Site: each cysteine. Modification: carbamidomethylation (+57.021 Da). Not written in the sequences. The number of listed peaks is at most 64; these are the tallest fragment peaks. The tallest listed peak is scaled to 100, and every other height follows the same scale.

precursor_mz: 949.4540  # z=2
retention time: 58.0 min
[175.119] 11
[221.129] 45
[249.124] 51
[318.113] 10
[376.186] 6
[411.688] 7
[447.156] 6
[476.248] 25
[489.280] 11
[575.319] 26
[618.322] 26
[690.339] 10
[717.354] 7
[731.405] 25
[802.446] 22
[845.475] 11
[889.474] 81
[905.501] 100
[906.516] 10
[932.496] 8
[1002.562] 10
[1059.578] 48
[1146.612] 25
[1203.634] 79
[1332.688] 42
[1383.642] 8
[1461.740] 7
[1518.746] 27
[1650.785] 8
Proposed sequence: TFMGEEGSGISAIETAAAR, 99%
Formula: C79H128N22O30S | Theoretical neutral mass: 1896.8887 Da | Mass error: +2.5 ppm | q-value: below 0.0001 | Protein: 3-oxoacyl-[acyl-carrier-protein] synthase 1 (BruAb1_0866, Q57DQ2) | Residues: 168-186 | Measured neutral mass: 1896.893 Da | Residues whose order the peaks leave open: T1-F2, G4-E5, T15-A18
Assigned peaks: 175.119 y1 | 489.280 y5 | 618.322 y6 | 731.405 y7 | 802.446 y8 | 889.474 y9 | 1002.562 y10 | 1059.578 y11 | 1146.612 y12 | 1203.634 y13 | 1332.688 y14 | 1518.746 y16 | 249.124 b2 | 221.129 a2 | 318.113 int(MGE) | 447.156 int(MGEE)

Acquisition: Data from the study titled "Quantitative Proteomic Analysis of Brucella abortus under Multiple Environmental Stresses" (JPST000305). Source species: Brucella abortus. For digestion, trypsin was used. What were the spectra measured on? Q Exactive.